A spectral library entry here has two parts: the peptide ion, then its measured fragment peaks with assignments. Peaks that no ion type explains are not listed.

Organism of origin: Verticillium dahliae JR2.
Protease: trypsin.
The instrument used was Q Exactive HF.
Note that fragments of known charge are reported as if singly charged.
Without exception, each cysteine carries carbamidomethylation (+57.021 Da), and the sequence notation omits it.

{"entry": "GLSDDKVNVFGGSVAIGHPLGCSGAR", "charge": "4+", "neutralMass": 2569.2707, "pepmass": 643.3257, "mz": [186.125, 195.089, 205.097, 214.119, 244.130, 258.145, 308.172, 379.209, 446.186, 468.728, 607.261, 616.298, 697.352, 719.864, 739.371, 800.728, 817.400, 829.405, 911.443, 928.472, 954.455, 1011.479, 1124.563, 1195.600, 1294.670, 1381.700, 1429.698, 1478.718, 1495.743, 1642.811, 1954.986], "I": [3, 4, 3, 3, 4, 3, 3, 5, 3, 3, 10, 2, 3, 8, 2, 4, 100, 21, 3, 31, 18, 34, 21, 38, 7, 5, 5, 4, 56, 29, 4], "annotation": ["VN-CO internal", "GH internal", "FG internal", "VN internal", "DK internal", "b3", "IGH internal", "AIGH internal", "SDDK internal", "y9-H2O^2", "y6", "b6", "b7-H2O", "y15^2", "y16-H2O^2", "y24^3", "y8", "b8", "b9-NH3", "b9", "y9", "y10", "y11", "y12", "y13", "y14", "b15-NH3", "y16-NH3", "y16", "y17", "y20"]}
Posterior probability: 99%

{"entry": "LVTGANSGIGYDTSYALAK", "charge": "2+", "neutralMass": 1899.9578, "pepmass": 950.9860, "mz": [136.076, 147.113, 159.077, 185.165, 200.140, 201.123, 202.083, 213.160, 218.150, 230.114, 243.109, 258.145, 259.105, 314.204, 329.180, 331.234, 344.157, 353.220, 371.231, 402.272, 414.274, 442.267, 539.284, 565.342, 643.341, 652.369, 682.345, 683.343, 700.365, 753.416, 868.443, 1031.508, 1088.527, 1201.606, 1258.634, 1345.662, 1459.707, 1530.737, 1587.768, 1671.785, 1688.818], "I": [5, 6, 8, 27, 3, 4, 5, 23, 15, 13, 4, 3, 3, 8, 4, 12, 11, 4, 4, 16, 5, 7, 4, 7, 3, 7, 3, 4, 3, 20, 19, 17, 100, 17, 34, 28, 30, 4, 6, 9, 7], "annotation": ["Y immonium", "y1", "TG internal", "a2", "y2-H2O", "y2-NH3", "NS internal", "b2", "y2", "TGA internal", "GAN internal", "VTG internal", "NSG internal", "b3", "VTGA internal", "y3", "TGAN internal", "b4-H2O", "b4", "y4", "a5", "b5", "b6-NH3", "y5", "b7", "y6", "b8-H2O", "b8-NH3", "b8", "y7", "y8", "y9", "y10", "y11", "y12", "y13", "y14", "y15", "y16", "y17-NH3", "y17"]}
Posterior probability: 99%

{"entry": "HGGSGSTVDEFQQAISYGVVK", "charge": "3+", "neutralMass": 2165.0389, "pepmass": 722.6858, "mz": [201.123, 217.081, 245.077, 246.182, 257.123, 276.133, 333.154, 402.271, 565.334, 566.225, 584.244, 652.369, 655.319, 665.304, 665.784, 683.312, 765.451, 798.336, 836.493, 909.362, 927.378, 946.530, 947.508, 964.550, 1074.442, 1092.591, 1202.495], "I": [12, 10, 28, 22, 9, 19, 12, 23, 25, 19, 29, 70, 10, 17, 9, 40, 50, 56, 70, 10, 100, 14, 15, 24, 28, 12, 13], "annotation": ["TV internal", "DE-CO internal", "DE internal", "y2", "QQ internal", "FQ internal", "b8-H2O^2", "y4", "y5", "b7-H2O", "b7", "y6", "a8", "b8-H2O", "b13^2", "b8", "y7", "b9", "y8", "b10-H2O", "b10", "y9-H2O", "y9-NH3", "y9", "b11", "y10", "b12"]}
Posterior probability: 99%

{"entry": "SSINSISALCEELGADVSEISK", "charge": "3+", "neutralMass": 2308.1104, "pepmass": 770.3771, "mz": [201.123, 202.083, 228.135, 234.145, 241.082, 244.094, 259.093, 262.086, 270.145, 274.122, 290.081, 297.156, 312.156, 315.167, 330.167, 347.229, 357.177, 384.188, 401.112, 402.198, 419.124, 471.219, 476.273, 489.232, 532.207, 563.305, 584.304, 602.318, 662.377, 672.328, 742.369, 760.385, 777.401, 848.436, 855.460, 873.474, 905.458, 1018.543, 1129.569, 1147.588, 1273.569, 1276.628, 1291.590, 1436.661], "I": [3, 3, 4, 15, 3, 4, 6, 3, 10, 4, 13, 5, 3, 7, 3, 12, 5, 4, 3, 7, 20, 6, 9, 5, 6, 23, 10, 4, 18, 7, 8, 6, 26, 22, 7, 3, 100, 27, 4, 11, 3, 10, 4, 4], "annotation": ["SI internal", "NS internal", "IN internal", "y2", "EE-H2O internal", "GAD internal", "EE internal", "CE-CO internal", "b3-H2O", "LC internal", "CE internal", "SIN-H2O internal", "SEI-H2O internal", "SIN internal", "SEI internal", "y3", "LGAD internal", "b4-H2O", "CEE-H2O internal", "b4", "CEE internal", "b5-H2O", "y4", "b5", "LCEE internal", "y5", "b6-H2O", "b6", "y6", "b7-NH3", "b8-H2O", "b8", "y7", "y8", "b9-H2O", "b9", "y9", "y10", "y11-H2O", "y11", "b12-H2O", "y12", "b12", "y13"]}
Posterior probability: 99%

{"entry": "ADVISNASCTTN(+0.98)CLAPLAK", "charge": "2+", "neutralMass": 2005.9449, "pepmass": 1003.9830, "mz": [147.113, 183.150, 185.165, 186.088, 187.071, 200.140, 201.124, 202.082, 211.144, 213.159, 218.150, 258.145, 273.120, 282.181, 286.140, 300.192, 331.234, 353.220, 371.231, 386.205, 399.226, 410.276, 428.287, 468.246, 486.258, 499.325, 583.278, 600.303, 612.413, 654.311, 671.339, 741.349, 772.443, 887.466, 988.515, 1089.561, 1249.592, 1336.624, 1407.658, 1521.707, 1608.736], "I": [4, 3, 3, 2, 4, 2, 3, 3, 4, 2, 13, 6, 4, 9, 51, 3, 3, 4, 5, 3, 7, 2, 100, 3, 4, 23, 3, 2, 4, 4, 12, 2, 13, 6, 10, 16, 16, 43, 16, 14, 34], "annotation": ["y1", "PL-CO internal", "VI-CO internal", "NA internal", "b2", "y2-H2O", "y2-NH3", "SN internal", "PL internal", "VI internal", "y2", "a3", "SNA internal", "LAP internal", "b3", "VIS internal", "y3", "APLA internal", "a4", "ISNA internal", "b4", "y4-H2O", "y4", "b5-H2O", "b5", "y5", "b6-NH3", "b6", "y6", "b7-NH3", "b7", "b8-NH3", "y7", "y8", "y9", "y10", "y11", "y12", "y13", "y14", "y15"]}
Posterior probability: 99%